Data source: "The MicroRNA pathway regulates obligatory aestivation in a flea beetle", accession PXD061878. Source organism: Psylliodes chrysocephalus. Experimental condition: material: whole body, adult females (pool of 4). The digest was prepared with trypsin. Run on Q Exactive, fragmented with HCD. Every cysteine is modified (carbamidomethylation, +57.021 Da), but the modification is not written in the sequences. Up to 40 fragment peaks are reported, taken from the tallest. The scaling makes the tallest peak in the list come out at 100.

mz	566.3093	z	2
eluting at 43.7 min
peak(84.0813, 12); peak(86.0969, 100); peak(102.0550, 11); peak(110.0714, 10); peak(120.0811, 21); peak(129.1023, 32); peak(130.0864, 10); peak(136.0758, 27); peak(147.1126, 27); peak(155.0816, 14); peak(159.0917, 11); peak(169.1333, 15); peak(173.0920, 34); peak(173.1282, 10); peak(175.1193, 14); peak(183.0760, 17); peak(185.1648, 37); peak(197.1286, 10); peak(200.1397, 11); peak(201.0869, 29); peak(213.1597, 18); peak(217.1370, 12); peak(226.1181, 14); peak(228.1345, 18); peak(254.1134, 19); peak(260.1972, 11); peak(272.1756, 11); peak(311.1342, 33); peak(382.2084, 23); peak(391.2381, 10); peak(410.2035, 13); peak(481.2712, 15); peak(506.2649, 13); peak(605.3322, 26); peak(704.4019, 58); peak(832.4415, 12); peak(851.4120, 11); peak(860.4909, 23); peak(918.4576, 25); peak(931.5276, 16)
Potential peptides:
  EAAGVVVDMIK, 99%
Mods: none
Calculated mass: 1130.6005 Da
Precursor error: +3.1 ppm
Share of listed intensity explained: 61%
Backbone bonds with an ion: 8 of 10
Species: Psylliodes chrysocephalus
Observed mass: 1130.604 Da
Fragment annotation:
84.08,imm. K-NH3
86.10,imm. L/I
102.06,a1
129.10,y1-H2O
130.09,y1-NH3
147.11,y1
173.09,a2
183.08,b2-H2O
201.09,b2
228.13,internal-AGV
254.11,b3-H2O
260.20,y2
311.13,b4-H2O
391.24,y3
410.20,b5-H2O
506.26,y4
605.33,y5
704.40,y6
860.49,y8
931.53,y9